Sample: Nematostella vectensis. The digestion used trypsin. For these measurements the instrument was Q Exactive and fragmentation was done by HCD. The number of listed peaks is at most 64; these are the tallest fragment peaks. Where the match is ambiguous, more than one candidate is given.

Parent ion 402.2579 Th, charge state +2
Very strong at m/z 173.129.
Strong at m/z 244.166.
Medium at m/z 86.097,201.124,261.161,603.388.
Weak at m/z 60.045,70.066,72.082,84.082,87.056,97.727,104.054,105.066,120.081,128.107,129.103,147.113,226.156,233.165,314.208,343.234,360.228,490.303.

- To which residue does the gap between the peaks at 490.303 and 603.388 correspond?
  The residue matching the gap of 113.085 is leucine or isoleucine (L/I), residue mass 113.084.

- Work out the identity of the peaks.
  a1 = 60.045, P immonium = 70.066, V immonium = 72.082, K-17 immonium = 84.082, L/I immonium = 86.097, F immonium = 120.081, y1-18 = 129.103, y1 = 147.113, a2 = 173.129, b2 = 201.124, y2-18 = 226.156, internal LF-28 = 233.165, y2 = 244.166, internal LF = 261.161, b3 = 314.208, y3 = 343.234, internal LFV = 360.228, y4 = 490.303, y5 = 603.388

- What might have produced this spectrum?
  SILFVPK
Conf.: 99%
Next best: none in contention

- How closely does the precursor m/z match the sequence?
  Calc. m/z 402.2549, error +7.4 ppm.

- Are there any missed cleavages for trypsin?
  Missed cleavages: none.

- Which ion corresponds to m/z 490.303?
  m/z 490.303 represents y4, namely the last 4 residues (FVPK), charge 1+.

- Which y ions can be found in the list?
  y1, y2, y3, y4 and y5.